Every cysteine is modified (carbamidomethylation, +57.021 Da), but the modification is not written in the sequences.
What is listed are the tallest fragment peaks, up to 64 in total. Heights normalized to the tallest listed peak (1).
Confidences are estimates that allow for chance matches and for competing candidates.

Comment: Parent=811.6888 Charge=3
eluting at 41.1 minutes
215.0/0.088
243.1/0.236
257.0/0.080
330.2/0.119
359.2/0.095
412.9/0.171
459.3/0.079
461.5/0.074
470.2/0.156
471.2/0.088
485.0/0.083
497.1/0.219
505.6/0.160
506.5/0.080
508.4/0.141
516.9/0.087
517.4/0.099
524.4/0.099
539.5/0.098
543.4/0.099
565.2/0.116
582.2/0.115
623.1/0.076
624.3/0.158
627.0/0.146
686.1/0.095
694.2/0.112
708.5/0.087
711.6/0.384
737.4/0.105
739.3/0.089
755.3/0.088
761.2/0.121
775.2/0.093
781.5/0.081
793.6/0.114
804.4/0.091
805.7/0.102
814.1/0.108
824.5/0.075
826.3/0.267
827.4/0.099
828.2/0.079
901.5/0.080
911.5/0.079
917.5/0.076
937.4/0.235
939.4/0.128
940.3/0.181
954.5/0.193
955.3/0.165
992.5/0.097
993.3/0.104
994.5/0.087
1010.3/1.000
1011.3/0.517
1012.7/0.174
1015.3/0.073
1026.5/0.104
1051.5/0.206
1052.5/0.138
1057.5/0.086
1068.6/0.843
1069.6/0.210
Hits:
1) HQNQDNSDAIELNQDSENSFK: 0.99
Mods: none
Monoisotopic mass: 2432.0476 Da
Bonds covered: 12 of 20
Protein's organism: Mus musculus
Order not fixed by the main ion series: H1-Q4, I10-E11, E17-K21
Explained peaks: b9 (1010.3); y9 (1068.6); b9 13C (1011.3); y6 (711.6); y7 (826.3); y8-NH3 (937.4); y9 13C (1069.6); y9-NH3 (1051.5); y8 (954.5); b7++ (412.9); y5 (624.3); b8++ (470.2); b11++ (627.0); b4 (508.4); y9-NH3 13C (1052.5); b8 (939.4); b6 (737.4); y14++ (805.7); y7 13C (827.4); b9-H2O (992.5); b14++ (804.4); a8 (911.5); b5 (623.1); b7 (824.5)

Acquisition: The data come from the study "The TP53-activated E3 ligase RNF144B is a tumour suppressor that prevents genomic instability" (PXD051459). This one is from Mus musculus. The sample: material: oncogene-expressing (E1A, HRas G12V) mouse embryonic fibroblasts; genotype: Rnf144b knockdown (shRNA); medium: DMEM with 10% FBS. The proteins underwent trypsin digestion. Fragment spectra were generated by HCD and measured on Orbitrap Eclipse. Fragment tolerance: 0.5 m/z.